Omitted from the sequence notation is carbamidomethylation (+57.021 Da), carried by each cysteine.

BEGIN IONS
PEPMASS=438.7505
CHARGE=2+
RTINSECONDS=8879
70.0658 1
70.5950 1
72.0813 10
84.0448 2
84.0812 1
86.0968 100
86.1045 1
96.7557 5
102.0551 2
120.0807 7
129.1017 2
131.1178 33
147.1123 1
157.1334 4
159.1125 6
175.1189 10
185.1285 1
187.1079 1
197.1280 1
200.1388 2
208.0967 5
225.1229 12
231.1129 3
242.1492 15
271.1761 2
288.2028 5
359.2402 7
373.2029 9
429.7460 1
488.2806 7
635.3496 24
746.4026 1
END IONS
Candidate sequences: {"LQFEALR": "98%"}
Molecular formula: C40H65N11O11; Theoretical neutral mass: 875.4865 Da; Intensity explained: 74%; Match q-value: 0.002; Precursor neutral mass: 875.486 Da; Order not shown by the fragments: L1-Q2
Assigned peaks:
m/z 86.10: imm(L/I)
m/z 635.35: y(5)
m/z 242.15: b(2)
m/z 225.12: b(2)-NH3
m/z 175.12: y(1)
m/z 373.20: y(6)-H2O++
m/z 359.24: y(3)
m/z 120.08: imm(F)
m/z 488.28: y(4)
m/z 288.20: y(2)
m/z 157.13: int AL-CO
m/z 84.04: imm(E-H2O)
m/z 271.18: y(2)-NH3
m/z 102.06: imm(E)
m/z 185.13: int AL
m/z 429.75: precursor-H2O++

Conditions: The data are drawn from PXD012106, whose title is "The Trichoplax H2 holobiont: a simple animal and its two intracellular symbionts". The sample was prepared from Trichoplax sp. H2. FASP digestion of pooled Trichoplax (10 or 30 animals), 0.8-3 ug peptide, nanoLC 75 cm C18 column with 460 min gradient, Q Exactive Plus. The sample: material: whole animals. Proteins were digested with trypsin. Fragmentation = HCD.